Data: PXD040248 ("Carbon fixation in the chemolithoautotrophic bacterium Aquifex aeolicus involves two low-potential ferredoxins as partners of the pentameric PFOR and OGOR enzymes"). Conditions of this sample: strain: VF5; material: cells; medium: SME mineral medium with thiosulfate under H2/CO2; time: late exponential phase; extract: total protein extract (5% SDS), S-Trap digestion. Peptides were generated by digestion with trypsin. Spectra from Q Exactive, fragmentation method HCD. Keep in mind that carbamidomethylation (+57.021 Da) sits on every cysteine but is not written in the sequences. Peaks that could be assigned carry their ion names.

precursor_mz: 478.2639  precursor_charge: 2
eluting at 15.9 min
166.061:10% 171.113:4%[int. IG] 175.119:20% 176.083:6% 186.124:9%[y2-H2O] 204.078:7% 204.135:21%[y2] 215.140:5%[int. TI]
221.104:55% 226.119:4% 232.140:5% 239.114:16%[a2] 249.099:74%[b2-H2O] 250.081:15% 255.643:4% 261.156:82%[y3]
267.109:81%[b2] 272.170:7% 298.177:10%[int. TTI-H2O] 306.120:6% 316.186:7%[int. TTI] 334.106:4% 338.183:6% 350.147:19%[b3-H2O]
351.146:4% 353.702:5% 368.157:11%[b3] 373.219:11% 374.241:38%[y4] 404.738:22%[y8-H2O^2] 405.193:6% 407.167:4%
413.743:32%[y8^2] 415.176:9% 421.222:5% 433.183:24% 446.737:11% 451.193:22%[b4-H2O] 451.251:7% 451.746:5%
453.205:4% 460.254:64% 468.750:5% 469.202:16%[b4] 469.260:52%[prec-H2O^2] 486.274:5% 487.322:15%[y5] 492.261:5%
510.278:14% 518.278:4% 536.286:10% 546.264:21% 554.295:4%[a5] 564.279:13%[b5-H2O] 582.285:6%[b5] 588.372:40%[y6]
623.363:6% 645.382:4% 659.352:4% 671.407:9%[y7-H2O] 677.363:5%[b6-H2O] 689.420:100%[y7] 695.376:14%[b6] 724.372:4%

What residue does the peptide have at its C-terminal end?
Lysine [K].

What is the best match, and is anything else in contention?
EHTTIIGGK (confident, 99%)

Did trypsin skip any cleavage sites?
Zero.